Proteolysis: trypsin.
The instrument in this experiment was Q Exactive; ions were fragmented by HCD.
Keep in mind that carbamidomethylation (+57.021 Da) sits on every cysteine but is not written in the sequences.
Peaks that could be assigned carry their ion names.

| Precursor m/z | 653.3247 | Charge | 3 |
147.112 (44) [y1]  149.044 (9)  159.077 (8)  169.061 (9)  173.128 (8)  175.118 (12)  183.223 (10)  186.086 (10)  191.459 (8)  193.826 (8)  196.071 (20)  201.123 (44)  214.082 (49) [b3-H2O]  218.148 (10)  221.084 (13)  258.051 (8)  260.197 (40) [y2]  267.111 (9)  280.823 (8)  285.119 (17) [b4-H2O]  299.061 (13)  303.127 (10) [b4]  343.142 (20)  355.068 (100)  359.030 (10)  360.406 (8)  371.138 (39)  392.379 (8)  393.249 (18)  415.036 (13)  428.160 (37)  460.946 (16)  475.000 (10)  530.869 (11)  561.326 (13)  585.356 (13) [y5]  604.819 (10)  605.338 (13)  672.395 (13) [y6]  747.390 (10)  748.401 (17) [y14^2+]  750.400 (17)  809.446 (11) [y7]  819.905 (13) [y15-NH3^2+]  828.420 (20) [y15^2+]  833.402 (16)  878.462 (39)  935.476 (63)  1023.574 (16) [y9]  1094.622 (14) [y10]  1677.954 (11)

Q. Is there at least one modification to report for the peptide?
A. No modification to report.

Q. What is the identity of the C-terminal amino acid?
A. K = lysine.

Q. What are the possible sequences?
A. {"GSSACSTVNATLHSPVELK": 0.99}

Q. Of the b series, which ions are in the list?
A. b4.